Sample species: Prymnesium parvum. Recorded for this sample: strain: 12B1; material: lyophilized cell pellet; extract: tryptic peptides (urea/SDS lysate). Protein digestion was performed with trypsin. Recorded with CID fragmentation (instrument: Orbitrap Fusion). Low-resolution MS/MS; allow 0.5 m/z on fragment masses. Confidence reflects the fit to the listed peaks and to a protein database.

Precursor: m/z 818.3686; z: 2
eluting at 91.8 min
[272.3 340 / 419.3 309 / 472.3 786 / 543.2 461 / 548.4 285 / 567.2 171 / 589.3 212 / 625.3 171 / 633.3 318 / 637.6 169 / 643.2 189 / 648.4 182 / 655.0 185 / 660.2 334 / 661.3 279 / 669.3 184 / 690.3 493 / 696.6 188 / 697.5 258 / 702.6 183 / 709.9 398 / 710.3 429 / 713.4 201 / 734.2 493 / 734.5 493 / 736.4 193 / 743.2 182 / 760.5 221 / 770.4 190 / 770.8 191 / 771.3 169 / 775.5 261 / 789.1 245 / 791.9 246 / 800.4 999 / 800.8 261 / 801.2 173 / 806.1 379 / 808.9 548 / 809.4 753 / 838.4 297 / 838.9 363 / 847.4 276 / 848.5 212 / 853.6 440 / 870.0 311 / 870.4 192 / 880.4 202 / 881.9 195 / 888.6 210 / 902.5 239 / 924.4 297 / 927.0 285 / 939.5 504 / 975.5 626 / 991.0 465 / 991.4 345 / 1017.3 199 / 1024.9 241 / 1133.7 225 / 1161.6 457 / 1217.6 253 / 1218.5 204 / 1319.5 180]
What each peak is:
y(2) +PR	272.3
y(3) +F	419.3
y(4) +E	548.4
y(6) +DA	734.5
y(7) +I	847.4
y(8) +Q	975.5
y(9) +W	1161.6
y(13)++	710.3
b(9)	902.5
b(10) +D	1017.3
b(12) +AE	1217.6
b(7)-H2O	643.2
p-H2O++	809.4
b(12) M+1	1218.5
Possible identities:
1) TDGGSGWQIDAEFPR (confidence 0.99)
PTMs: none
Elemental formula: C71H102N20O25
Calculated monoisotopic mass: 1634.7325 Da
Intensity explained: 25%
Cleavages seen: 9 of 14
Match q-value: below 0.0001
Residues the ladder does not order: T1-D2, G3-G6, P14-R15